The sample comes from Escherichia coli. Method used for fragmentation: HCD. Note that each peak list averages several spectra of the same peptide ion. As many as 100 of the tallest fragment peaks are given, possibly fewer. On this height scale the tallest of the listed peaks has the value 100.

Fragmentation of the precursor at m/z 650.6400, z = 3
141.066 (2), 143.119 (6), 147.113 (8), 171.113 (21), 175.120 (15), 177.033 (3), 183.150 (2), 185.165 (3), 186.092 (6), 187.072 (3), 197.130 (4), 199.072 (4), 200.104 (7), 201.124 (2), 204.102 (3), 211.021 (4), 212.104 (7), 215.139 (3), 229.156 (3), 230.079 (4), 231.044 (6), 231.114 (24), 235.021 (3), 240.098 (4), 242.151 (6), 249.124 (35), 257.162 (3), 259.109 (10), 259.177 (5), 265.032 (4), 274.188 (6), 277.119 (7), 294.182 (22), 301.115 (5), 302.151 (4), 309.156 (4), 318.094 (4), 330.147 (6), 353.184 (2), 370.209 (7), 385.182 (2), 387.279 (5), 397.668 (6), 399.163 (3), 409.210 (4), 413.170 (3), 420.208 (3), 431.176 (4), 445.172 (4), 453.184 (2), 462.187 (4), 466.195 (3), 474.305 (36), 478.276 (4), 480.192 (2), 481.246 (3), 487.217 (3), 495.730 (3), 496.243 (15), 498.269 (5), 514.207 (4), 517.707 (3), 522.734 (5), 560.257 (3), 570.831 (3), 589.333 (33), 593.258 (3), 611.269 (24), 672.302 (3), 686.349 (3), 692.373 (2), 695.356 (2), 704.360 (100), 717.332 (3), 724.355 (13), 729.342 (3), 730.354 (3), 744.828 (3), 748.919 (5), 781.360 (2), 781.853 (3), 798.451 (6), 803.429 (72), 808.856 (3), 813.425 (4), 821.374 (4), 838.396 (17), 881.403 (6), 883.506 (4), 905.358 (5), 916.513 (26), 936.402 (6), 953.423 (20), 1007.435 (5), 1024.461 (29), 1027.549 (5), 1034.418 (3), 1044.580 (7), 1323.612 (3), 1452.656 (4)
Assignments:
175.12: y1
274.19: y2
474.31: y4
589.33: y5
704.36: y6
803.43: y7
916.51: y8
1044.58: y9
1452.66: y10
171.11: b2
242.15: b3
370.21: b4
498.27: b5
257.16: y2-17
686.35: y6-18
1027.55: y9-17
781.85: y11-18^2+
881.40: y13-18^2+
353.18: b4-17
481.25: b5-17
143.12: a2
200.10: internal-AQ
201.12: internal-SL
318.09: internal-DDS
385.18: internal-GAQQ
431.18: internal-DDSL
Rank 1: LGAQQC(gsh)QLVDDSLVR
Estimated confidence: secure
Runners-up: none close
Modified residues: glutathionylation on C6 | Share of listed intensity explained: 46% | Order taken from the database: L1-G2, S12-L13